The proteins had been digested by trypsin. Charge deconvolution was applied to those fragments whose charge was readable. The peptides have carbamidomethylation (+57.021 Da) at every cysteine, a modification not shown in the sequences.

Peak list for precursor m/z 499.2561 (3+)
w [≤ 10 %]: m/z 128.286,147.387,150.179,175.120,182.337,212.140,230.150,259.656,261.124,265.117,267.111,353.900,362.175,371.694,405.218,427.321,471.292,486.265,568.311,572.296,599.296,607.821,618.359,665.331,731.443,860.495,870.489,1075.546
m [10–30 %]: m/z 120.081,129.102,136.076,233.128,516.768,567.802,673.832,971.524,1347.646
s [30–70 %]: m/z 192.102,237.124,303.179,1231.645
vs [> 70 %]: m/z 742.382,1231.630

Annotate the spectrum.
136.076 is immonium Y, 175.120 is y1, 212.140 is internal-TK-H2O, 230.150 is internal-TK, 233.128 is internal-PY-CO, 237.124 is a2, 261.124 is internal-PY, 265.117 is b2, 303.179 is y2, 362.175 is b3, 371.694 is y6 2+, 486.265 is y8 2+, 567.802 is y9 2+, 607.821 is y10-NH3 2+, 742.382 is y6, 870.489 is y7, 971.524 is y8, 1231.645 is y10

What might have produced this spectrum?
YTPYTKPVQDQR
P(correct): 99%

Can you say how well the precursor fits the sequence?
The calculated m/z comes out at 499.2562, for an error of -0.1 ppm.

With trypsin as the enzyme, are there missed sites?
Missed sites: 0.

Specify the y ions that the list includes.
y1, y2, y6, y7, y8, y9 and y10.